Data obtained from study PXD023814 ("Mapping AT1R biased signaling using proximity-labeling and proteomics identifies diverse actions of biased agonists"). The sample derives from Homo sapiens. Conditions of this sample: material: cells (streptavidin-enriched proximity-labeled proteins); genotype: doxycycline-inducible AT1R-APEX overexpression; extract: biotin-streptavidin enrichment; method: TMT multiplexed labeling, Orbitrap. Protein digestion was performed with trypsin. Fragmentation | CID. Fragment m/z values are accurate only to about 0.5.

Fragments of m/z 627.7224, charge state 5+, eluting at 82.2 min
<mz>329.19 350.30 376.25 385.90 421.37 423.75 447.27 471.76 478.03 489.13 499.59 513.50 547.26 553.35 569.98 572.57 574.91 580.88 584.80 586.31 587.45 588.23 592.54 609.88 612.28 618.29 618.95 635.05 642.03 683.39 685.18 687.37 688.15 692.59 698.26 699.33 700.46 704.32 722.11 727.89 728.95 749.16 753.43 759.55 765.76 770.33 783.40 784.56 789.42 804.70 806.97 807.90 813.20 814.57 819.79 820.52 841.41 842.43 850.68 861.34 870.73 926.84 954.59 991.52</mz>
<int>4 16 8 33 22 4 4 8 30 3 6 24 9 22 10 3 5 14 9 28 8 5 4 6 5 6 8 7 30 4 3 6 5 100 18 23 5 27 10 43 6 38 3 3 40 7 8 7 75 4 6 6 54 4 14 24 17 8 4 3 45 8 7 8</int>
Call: [+229.1629]-VEQIAAIAQELNELDYYDSHNVNTR
Chance of being right: 0.90
Mods: a TMT 6/10/11-plex tag on the N-terminus
Molecular formula: C133[13C]4H213N36[15N]O47
Calculated monoisotopic mass: 3133.5519 Da
Precursor mass error: +7.6 ppm
Matched intensity: 68%
Cleavages seen: 14 of 24
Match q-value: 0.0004
Protein: Alpha-actinin-4 (ACTN4, O43707)
Residues: 470-494
Fragment annotation: 329.19 is b1, 350.30 is b4(2+), 385.90 is b5(2+), 421.37 is b6(2+), 489.13 is y4, 553.35 is y9(2+), 580.88 is y14(3+), 586.31 is b3, 587.45 is b3+i, 642.03 is b10(2+), 692.59 is y11(2+), 699.33 is b4, 700.46 is b4+i, 727.89 is y18(3+), 749.16 is y12(2+), 765.76 is y19(3+), 770.33 is b5, 789.42 is y20(3+), 813.20 is y13(2+), 819.79 is b13(2+), 841.41 is b6, 842.43 is b6+i, 870.73 is y14(2+), 926.84 is y15(2+), 954.59 is b7, 991.52 is y16(2+)